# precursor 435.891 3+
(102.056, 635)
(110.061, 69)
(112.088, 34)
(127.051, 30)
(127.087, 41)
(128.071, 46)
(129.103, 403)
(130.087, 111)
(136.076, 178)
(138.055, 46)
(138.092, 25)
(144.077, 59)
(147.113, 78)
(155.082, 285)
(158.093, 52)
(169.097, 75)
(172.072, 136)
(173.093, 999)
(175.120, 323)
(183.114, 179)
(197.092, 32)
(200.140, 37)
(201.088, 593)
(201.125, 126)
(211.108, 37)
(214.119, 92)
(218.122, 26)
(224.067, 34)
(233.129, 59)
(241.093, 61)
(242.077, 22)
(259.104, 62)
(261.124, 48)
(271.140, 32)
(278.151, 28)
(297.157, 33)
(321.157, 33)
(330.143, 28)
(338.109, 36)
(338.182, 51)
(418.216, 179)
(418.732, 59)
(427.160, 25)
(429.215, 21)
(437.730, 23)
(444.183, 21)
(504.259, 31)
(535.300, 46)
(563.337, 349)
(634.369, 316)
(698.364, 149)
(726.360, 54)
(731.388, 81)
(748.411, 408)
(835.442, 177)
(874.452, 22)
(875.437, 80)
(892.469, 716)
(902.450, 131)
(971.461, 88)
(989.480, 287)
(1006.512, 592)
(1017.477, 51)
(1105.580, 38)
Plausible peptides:
#1 AEVNGSNAKPYR (confidence 99%)
Chemical formula: C55H88N18O19; Cleavages seen: 10 of 11; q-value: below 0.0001; Source protein: Large ribosomal subunit protein uL4 (rplD, A0A0B7H216); Neutral mass: 1304.651 Da; Order not shown by the fragments: A1-E2
Fragment matches: 102.056: E immonium; 112.088: R-NH3 immonium; 136.076: Y immonium; 144.077: NG-CO internal; 158.093: y1-NH3; 172.072: NG internal; 173.093: a2; 175.120: y1; 200.140: AK internal; 201.088: b2; 214.119: VN internal; 218.122: y3^2; 233.129: PY-CO internal; 241.093: NGS-H2O internal; 259.104: NGS internal; 261.124: PY internal; 271.140: VNG internal; 321.157: y2-NH3; 330.143: GSNA internal; 338.182: y2; 418.216: y3-NH3; 437.730: y8-H2O^2; 563.337: y4; 634.369: y5; 731.388: y6-NH3; 748.411: y6; 835.442: y7; 874.452: y8-H2O; 875.437: y8-NH3; 892.469: y8; 989.480: y9-NH3; 1006.512: y9; 1105.580: y10

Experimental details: Experimental condition: material: cell pellet. Digested with trypsin. The peptides were measured on Q Exactive.